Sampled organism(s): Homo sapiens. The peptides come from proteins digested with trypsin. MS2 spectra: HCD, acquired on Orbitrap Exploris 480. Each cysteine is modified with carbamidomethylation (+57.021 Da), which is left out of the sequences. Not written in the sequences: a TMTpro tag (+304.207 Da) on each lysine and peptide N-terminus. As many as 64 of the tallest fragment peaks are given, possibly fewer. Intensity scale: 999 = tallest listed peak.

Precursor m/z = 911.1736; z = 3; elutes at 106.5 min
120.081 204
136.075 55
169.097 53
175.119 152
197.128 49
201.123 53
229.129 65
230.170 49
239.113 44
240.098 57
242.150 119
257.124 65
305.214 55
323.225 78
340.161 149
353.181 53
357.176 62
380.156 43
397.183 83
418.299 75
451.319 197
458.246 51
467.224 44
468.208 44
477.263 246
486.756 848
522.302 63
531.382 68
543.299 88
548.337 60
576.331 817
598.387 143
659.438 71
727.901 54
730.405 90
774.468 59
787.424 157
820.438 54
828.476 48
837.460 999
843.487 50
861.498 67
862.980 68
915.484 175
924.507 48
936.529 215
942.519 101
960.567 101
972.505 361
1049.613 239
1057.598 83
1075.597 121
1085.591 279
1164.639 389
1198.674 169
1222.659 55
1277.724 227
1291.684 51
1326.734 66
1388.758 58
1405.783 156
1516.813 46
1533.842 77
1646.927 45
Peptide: GDVPGGQGLLQQLDLVPAFSLFR - confident
Chemical formula: C119[13C]7H200N30[15N]2O35
Monoisotopic mass: 2730.5029 Da
Precursor mass error: -1.5 ppm
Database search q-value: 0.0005
Source protein: Stabilin-1 (STAB1, Q9NY15)
Position in protein: 1123-1145
Precursor neutral mass: 2730.499 Da
Stretches of unproven order: G1-D2, P4-G5, P17-F19, S20-F22
Interpreted peaks: y(7) at 837.460; b(3) at 576.331; y(10) at 1164.639; b(8) at 972.505; b(9) at 1085.591; b(2) at 477.263; y(9) at 1049.613; y(11) at 1277.724; y(8) at 936.529; imm. F at 120.081; b(7) at 915.484; b(10) at 1198.674; b(6) at 787.424; y(12) at 1405.783; y(1) at 175.119; int. PGGQ at 340.161; int. LQ at 242.150; b(5) at 730.405; a(9) at 1057.598; int. PGGQG at 397.183; y(13) at 1533.842; b(11) at 1326.734; int. QQ-CO at 229.129; int. QQ at 257.124; y(4) at 522.302; int. QLD at 357.176; a(3) at 548.337; y(12)-NH3 at 1388.758; intact tag at 305.214; y(7)-NH3 at 820.438; int. PA at 169.097; int. SL at 201.123; int. VP at 197.128; y(13)-NH3 at 1516.813; y(14) at 1646.927